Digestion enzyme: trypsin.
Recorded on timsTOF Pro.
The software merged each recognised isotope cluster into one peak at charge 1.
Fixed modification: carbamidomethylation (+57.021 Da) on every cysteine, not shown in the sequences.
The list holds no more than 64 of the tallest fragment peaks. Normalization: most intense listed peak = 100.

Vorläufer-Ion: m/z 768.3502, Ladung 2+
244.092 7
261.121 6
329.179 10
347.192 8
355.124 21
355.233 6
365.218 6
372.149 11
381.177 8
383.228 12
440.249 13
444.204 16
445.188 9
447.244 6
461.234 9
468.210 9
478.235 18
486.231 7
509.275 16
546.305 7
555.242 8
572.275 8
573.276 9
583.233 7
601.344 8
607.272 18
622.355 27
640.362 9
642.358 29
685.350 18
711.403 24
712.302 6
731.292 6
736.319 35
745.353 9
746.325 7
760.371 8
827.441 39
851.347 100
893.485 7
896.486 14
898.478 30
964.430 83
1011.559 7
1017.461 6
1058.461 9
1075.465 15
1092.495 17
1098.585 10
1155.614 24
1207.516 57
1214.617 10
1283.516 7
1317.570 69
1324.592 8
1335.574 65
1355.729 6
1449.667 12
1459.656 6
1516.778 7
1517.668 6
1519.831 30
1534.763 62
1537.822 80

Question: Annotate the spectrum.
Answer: 347.192 y(3); 478.235 y(4); 607.272 y(5); 736.319 y(6); 851.347 y(7); 964.430 y(8); 1092.495 y(9); 1207.516 y(10); 1335.574 y(11); 329.179 b(3); 444.204 b(4); 572.275 b(5); 685.350 b(6); 1058.461 b(9); 1075.465 y(9)-NH3; 1317.570 y(11)-H2O; 555.242 b(5)-NH3; 244.092 int. QD; 372.149 int. QDQ

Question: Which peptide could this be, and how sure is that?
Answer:
1. SLQDQLDEEMEAK - 0.99

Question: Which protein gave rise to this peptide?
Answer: Myosin-11 (MYH11, P35749), residues 1347 to 1359.